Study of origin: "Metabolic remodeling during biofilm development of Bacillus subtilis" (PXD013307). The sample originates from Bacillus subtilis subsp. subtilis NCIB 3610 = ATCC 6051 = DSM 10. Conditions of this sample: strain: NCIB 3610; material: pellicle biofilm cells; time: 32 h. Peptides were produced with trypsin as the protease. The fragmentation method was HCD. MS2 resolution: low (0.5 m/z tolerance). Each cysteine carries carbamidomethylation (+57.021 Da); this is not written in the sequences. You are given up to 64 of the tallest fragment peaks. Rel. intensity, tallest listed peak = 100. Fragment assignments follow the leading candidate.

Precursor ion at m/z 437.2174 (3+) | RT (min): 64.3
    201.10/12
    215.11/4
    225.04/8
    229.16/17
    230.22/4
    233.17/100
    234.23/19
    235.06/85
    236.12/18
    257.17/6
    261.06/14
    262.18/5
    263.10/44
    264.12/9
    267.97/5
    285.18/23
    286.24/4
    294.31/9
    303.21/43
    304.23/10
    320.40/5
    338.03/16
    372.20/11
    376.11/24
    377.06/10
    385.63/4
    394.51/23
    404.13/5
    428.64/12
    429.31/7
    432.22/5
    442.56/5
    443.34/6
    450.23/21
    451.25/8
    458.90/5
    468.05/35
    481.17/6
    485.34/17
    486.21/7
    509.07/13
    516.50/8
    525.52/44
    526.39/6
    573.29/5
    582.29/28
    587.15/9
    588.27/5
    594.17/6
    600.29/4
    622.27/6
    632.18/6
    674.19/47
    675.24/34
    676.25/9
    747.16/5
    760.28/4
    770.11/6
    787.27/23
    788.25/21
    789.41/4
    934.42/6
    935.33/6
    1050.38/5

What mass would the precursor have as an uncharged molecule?
1308.630 Da. Working: subtract the proton mass 1.00728 from the m/z, then multiply by 3.

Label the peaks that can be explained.
233.17 a2, 261.06 b2, 263.10 y6+++, 294.31 y4++, 303.21 y2, 338.03 y5++, 376.11 b3, 394.51 y6++, 432.22 y3-H2O, 450.23 y3, 451.25 y3 isotope, 468.05 y7++, 525.52 y8++, 582.29 y9++, 587.15 y4, 674.19 y5, 787.27 y6, 934.42 y7

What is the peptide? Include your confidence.
FLDFLSHFHF
Assignment confidence: firm

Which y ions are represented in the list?
y2, y3, y4, y5, y6, y7, y8 and y9.

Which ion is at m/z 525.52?
Peak at m/z 525.52, assigned y8++: the last 8 residues (DFLSHFHF), charge 2+.